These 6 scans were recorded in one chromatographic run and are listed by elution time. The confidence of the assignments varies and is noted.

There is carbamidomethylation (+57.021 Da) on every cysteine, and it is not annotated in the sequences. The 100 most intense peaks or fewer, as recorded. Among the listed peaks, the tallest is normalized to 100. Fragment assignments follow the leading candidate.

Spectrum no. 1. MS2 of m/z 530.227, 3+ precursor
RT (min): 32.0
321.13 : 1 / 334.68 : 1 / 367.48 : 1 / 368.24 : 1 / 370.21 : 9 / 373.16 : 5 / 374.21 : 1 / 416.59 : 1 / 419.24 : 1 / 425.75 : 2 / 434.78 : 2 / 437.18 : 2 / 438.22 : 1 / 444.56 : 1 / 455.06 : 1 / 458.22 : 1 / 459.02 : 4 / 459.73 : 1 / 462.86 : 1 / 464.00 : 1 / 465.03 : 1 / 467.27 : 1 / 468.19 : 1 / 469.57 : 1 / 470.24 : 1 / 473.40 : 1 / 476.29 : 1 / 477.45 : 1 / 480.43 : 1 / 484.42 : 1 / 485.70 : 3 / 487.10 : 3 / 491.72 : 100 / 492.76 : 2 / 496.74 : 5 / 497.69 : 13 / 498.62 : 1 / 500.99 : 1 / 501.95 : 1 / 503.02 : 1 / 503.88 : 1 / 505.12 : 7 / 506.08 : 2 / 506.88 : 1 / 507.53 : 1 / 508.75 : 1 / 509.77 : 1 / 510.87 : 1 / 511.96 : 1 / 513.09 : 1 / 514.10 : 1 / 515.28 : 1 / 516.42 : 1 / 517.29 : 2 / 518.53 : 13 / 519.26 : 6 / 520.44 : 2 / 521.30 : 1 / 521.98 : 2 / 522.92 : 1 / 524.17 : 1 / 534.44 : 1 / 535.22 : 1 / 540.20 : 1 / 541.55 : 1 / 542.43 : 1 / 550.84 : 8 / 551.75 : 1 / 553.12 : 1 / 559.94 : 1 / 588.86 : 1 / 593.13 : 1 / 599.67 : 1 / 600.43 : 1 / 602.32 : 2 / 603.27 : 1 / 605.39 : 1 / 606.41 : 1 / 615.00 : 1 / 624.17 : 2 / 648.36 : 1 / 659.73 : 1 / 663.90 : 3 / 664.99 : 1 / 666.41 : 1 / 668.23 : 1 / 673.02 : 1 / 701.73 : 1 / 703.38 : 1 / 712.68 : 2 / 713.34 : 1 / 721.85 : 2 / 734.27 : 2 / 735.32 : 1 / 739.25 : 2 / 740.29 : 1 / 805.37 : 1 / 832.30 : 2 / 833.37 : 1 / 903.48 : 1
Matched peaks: 370.21 [y_6²⁺]; 373.16 [y_3]; 374.21 [y_3 M+1]; 434.78 [y_7²⁺]; 497.69 [p-H3PO4³⁺]; 518.53 [y_9²⁺]; 832.30 [b_8-H2O]; 833.37 [b_8-H2O M+1]
Assignment: EGAKS[Phospho]PAEAKS[Phospho]PEK
Reliability: 0.99
Cleavages seen: 4 of 13 | Protein match: Neurofilament heavy polypeptide (Nefh, P19246) | Observed mass: 1587.659 Da

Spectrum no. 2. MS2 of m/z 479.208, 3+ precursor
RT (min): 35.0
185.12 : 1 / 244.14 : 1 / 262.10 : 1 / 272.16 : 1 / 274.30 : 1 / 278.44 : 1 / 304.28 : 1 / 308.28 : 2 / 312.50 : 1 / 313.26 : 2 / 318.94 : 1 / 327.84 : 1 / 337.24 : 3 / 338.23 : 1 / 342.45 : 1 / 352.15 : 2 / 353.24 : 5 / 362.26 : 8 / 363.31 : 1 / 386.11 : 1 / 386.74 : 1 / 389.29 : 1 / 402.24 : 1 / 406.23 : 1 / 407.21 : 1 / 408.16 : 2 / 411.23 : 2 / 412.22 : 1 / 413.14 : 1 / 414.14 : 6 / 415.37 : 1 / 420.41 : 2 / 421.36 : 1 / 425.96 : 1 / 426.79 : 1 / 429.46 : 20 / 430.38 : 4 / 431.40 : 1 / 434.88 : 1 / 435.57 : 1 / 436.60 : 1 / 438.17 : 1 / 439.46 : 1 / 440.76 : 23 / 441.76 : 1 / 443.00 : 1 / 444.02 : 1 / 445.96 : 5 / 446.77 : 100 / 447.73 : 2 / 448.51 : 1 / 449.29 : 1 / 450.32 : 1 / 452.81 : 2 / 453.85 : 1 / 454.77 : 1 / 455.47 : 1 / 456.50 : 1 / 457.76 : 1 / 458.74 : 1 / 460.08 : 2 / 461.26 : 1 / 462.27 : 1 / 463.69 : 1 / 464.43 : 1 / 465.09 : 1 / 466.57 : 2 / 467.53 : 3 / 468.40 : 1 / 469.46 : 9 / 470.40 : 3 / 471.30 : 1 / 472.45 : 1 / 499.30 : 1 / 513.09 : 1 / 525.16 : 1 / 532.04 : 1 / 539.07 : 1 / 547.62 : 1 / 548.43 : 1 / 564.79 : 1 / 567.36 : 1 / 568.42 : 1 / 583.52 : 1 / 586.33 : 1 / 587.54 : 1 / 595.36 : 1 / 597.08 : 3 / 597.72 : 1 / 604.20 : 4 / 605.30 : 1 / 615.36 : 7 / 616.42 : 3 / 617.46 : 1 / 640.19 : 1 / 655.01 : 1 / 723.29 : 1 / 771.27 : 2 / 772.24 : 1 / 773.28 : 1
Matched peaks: 308.28 [y_5²⁺]; 362.26 [b_6-H3PO4²⁺]; 446.77 [p-H3PO4³⁺]; 469.46 [b_4-H3PO4]; 470.40 [b_4-H3PO4 M+1]; 615.36 [y_5]; 616.42 [y_5 M+1]
Assignment: RS[Phospho]SRSS[Phospho]PELTR
Reliability: 0.30
Other contenders: RSS[Phospho]RSS[Phospho]PELTR (0.25); RSSRS[Phospho]S[Phospho]PELTR (0.15); RSS[Phospho]RS[Phospho]SPELTR (0.05); other (0.25)
Observed mass: 1434.602 Da

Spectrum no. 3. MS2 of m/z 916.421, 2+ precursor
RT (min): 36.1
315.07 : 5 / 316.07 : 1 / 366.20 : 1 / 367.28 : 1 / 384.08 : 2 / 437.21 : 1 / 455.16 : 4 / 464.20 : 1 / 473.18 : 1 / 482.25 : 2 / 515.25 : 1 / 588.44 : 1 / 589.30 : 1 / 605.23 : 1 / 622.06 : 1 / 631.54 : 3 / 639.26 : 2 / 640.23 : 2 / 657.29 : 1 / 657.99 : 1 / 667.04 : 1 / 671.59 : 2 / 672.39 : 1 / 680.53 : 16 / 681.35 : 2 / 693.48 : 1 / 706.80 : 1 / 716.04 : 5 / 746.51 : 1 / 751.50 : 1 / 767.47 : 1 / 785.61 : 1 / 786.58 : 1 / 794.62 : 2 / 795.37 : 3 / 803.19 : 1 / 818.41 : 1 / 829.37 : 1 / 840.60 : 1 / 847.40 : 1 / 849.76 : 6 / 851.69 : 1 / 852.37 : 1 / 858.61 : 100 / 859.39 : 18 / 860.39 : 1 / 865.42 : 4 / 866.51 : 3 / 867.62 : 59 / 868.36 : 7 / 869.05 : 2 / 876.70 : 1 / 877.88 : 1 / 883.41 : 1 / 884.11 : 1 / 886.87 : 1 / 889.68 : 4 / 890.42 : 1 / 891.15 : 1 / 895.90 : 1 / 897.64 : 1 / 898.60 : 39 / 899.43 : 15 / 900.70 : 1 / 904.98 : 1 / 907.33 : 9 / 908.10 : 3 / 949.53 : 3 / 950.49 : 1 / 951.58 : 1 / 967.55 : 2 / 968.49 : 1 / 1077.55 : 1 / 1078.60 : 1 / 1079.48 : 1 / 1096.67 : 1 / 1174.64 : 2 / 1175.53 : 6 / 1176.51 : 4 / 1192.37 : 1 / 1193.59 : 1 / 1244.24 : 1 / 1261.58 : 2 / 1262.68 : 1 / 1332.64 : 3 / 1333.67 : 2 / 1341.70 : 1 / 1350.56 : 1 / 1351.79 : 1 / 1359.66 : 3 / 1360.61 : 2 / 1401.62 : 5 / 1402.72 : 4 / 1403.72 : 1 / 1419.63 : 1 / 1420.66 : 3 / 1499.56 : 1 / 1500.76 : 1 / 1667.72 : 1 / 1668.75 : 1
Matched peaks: 315.07 [y_3]; 639.26 [b_7-H2O]; 680.53 [y_13²⁺]; 716.04 [y_14²⁺]; 865.42 [y_8]; 866.51 [y_8 M+1]; 867.62 [p-H3PO4²⁺]; 907.33 [p-H2O²⁺]; 949.53 [b_10-H2O]; 1359.66 [y_13]; 1360.61 [y_13 M+1]; 1419.63 [b_15-H3PO4]
Assignment: ENSAAPSPGRPQSAS[Phospho]PAK
Reliability: 0.98
Cleavages seen: 4 of 17 | Protein match: Paralemmin-1 (Palm, Q9Z0P4) | Observed mass: 1830.827 Da

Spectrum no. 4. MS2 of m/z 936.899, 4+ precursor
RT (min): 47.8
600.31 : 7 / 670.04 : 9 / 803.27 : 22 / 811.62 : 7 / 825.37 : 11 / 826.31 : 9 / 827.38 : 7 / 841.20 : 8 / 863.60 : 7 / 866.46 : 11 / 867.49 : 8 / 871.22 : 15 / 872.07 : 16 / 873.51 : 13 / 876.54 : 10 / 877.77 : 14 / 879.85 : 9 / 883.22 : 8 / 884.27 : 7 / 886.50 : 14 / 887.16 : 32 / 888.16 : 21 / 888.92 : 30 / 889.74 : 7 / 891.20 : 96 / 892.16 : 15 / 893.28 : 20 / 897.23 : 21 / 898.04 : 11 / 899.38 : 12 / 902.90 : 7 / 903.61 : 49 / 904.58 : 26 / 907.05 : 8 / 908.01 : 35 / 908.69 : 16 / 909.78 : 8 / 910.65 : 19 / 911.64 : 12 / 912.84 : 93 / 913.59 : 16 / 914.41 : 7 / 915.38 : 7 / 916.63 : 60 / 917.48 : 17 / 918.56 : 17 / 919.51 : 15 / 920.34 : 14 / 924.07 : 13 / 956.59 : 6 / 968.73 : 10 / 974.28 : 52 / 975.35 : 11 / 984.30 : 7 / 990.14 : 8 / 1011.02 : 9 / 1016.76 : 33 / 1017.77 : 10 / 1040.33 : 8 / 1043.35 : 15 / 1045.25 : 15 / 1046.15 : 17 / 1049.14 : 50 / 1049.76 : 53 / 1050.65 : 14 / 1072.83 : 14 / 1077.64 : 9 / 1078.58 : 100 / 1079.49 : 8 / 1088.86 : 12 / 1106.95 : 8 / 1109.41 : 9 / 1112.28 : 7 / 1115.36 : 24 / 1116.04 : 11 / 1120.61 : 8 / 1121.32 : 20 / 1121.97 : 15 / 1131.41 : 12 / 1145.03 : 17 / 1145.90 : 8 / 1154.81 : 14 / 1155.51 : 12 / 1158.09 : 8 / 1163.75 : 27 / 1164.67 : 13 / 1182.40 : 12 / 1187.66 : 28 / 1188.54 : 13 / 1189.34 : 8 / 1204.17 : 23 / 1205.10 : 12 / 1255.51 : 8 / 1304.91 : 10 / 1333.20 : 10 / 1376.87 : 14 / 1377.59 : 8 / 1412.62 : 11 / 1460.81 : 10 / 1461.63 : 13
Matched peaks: 600.31 [b_7]; 825.37 [b_9]; 912.84 [p-H3PO4⁴⁺]; 974.28 [y_26³⁺]; 1016.76 [y_27³⁺ or y_28-H3PO4³⁺]; 1049.14 [y_28³⁺]; 1078.58 [y_29³⁺]; 1120.61 [b_13-NH3]; 1204.17 [y_20²⁺]; 1255.51 [y_22-H3PO4²⁺]; 1333.20 [y_23²⁺]; 1376.87 [y_24²⁺]; 1412.62 [y_12]; 1460.81 [y_26²⁺]
Assignment: LAAGAESPQPASGNSPSEDDRS[Phospho]KSAPTS[Phospho]PCDQELK
Reliability: 0.15
Other contenders: LAAGAESPQPASGNSPSEDDRSKS[Phospho]APTS[Phospho]PCDQELK (0.15); LAAGAESPQPASGNSPSEDDRS[Phospho]KS[Phospho]APTSPCDQELK (0.10); LAAGAESPQPASGNS[Phospho]PSEDDRSKSAPTS[Phospho]PCDQELK (0.10); other (0.50)
Observed mass: 3743.567 Da

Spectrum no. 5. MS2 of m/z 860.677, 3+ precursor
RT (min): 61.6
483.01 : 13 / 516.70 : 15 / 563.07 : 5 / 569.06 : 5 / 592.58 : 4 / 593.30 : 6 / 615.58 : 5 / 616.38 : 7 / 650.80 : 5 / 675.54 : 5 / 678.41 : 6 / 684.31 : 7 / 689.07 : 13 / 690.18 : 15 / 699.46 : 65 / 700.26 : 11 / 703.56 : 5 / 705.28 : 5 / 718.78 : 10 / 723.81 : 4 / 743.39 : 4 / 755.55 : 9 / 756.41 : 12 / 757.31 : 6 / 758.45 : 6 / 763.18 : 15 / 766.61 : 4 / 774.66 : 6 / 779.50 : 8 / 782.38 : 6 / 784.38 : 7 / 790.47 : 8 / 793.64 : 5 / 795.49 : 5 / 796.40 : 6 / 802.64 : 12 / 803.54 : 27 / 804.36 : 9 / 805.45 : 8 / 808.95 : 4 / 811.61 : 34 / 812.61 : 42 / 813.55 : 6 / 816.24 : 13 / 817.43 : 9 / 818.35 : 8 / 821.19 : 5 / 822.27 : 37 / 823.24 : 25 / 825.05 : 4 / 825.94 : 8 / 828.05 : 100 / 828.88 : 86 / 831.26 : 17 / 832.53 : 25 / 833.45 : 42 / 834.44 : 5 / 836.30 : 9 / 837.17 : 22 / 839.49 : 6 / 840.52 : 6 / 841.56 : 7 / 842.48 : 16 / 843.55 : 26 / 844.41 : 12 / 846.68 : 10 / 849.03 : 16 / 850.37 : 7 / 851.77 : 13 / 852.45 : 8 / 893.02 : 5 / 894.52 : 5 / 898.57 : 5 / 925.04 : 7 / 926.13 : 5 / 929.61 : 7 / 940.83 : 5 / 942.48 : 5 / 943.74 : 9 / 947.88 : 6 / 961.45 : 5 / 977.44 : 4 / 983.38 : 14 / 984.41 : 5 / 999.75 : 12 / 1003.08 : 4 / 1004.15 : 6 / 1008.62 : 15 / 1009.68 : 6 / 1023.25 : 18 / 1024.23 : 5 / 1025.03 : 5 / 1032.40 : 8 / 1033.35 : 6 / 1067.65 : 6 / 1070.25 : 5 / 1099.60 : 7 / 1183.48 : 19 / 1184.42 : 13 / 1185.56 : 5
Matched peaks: 699.46 [y_12²⁺]; 705.28 [y_6]; 812.61 [y_14²⁺]; 816.24 [y_7-H2O]; 828.05 [p-H3PO4³⁺]; 1008.62 [y_17²⁺]; 1032.40 [y_9]; 1033.35 [y_9 M+1]; 1183.48 [b_10]; 1184.42 [b_10 M+1]
Assignment: QSYGES[Phospho]PQLLS[Phospho]PTPTEGDQDDR
Reliability: 0.75
Other contenders: QS[Phospho]YGESPQLLS[Phospho]PTPTEGDQDDR (0.10); QSYGES[Phospho]PQLLSPT[Phospho]PTEGDQDDR (0.05)
Observed mass: 2579.009 Da

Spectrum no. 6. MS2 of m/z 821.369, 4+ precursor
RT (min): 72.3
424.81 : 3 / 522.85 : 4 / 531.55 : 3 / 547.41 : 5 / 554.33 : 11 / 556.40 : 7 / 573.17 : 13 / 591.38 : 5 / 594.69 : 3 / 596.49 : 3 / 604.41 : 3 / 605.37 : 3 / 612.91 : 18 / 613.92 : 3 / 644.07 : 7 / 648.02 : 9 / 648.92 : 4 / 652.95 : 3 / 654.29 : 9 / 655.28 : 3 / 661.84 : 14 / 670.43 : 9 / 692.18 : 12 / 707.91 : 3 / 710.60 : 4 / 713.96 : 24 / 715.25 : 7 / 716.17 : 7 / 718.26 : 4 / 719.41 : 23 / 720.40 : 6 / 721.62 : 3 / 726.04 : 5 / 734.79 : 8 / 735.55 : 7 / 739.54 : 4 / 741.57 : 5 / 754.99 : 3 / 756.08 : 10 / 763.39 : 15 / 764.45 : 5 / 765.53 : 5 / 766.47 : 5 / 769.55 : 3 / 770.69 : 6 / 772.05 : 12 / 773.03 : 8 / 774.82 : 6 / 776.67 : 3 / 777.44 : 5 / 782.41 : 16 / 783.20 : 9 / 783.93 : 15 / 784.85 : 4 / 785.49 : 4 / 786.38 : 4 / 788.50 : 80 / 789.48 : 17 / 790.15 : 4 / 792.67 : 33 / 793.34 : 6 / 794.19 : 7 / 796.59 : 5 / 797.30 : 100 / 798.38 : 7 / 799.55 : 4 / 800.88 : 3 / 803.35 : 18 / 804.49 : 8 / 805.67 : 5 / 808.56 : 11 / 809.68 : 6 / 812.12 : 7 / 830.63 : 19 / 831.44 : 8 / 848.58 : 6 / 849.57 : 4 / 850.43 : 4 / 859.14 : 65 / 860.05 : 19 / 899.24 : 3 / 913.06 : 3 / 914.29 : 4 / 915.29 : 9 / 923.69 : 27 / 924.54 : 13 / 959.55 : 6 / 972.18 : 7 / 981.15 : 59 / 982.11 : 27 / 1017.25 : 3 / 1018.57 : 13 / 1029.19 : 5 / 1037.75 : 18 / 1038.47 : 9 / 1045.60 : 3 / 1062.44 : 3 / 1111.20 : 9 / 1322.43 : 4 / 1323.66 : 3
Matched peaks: 554.33 [y_14³⁺]; 556.40 [b_9-H3PO4²⁺]; 573.17 [y_15³⁺]; 612.91 [b_10-H3PO4²⁺]; 661.84 [b_10²⁺]; 670.43 [b_11-H3PO4²⁺]; 692.18 [y_18³⁺]; 719.41 [b_11²⁺]; 734.79 [b_12-H3PO4²⁺]; 763.39 [b_13-H3PO4²⁺]; 783.93 [b_12²⁺]; 794.19 [b_6]; 797.30 [p-H3PO4⁴⁺]; 803.35 [b_13-H2O²⁺]; 830.63 [y_14²⁺ or y_21³⁺]; 848.58 [y_7]; 849.57 [y_7 M+1]; 859.14 [y_15²⁺]; 923.69 [y_16²⁺]; 981.15 [y_17²⁺]; 1111.20 [y_19²⁺ or b_18²⁺]; 1322.43 [b_10]
Assignment: YSEERES[Phospho]TFLDEGPNEQEITPLQHTPR
Reliability: 0.45
Other contenders: YS[Phospho]EERESTFLDEGPNEQEITPLQHTPR (0.25); YSEEREST[Phospho]FLDEGPNEQEITPLQHTPR (0.15)
Protein match: Microtubule-associated protein 1A (Map1a, Q9QYR6) | Observed mass: 3281.447 Da

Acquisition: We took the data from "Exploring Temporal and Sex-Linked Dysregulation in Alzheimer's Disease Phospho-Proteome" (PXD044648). This sample is of Mus musculus origin. Peptides were generated by digestion with trypsin. Instrument used: LTQ Orbitrap Elite. Fragmentation used: CID. The fragment scans are low resolution (about ±0.5 m/z).